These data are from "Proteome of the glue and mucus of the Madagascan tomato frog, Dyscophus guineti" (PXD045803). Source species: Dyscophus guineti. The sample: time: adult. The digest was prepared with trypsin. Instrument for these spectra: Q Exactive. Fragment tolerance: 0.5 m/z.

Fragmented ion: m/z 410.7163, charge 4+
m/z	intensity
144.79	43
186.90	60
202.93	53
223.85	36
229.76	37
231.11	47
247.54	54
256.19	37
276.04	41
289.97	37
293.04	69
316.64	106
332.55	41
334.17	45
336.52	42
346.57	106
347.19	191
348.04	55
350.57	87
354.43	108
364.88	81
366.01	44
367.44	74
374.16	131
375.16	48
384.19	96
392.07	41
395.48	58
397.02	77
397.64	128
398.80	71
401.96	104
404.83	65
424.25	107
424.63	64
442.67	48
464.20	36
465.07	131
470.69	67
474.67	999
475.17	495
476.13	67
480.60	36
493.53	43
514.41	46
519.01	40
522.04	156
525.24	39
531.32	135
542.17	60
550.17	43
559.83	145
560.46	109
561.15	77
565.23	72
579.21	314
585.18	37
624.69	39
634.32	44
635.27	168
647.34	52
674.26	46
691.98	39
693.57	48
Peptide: TESGFGITFN(deam)GKRPK
Match confidence: good
Alternatives: n/a
PTMs: deamidation on N10
Elemental formula: C73H114N20O23
Calculated mass: 1638.8366 Da
Explained intensity: 35%
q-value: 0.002
Source protein: PRIT domain-containing protein (A0AAU7BBB6)
Location: 2971-2985
Residues the ladder does not order: T1-E2, S3-F5, F9-K15
Fragment ions: {"231.11": "b_2", "346.57": "b_7 2+", "397.64": "b_8 2+", "424.25": "y_7 2+", "474.67": "y_8 2+", "522.04": "b_5", "531.32": "y_9 2+", "559.83": "y_10 2+", "579.21": "b_6"}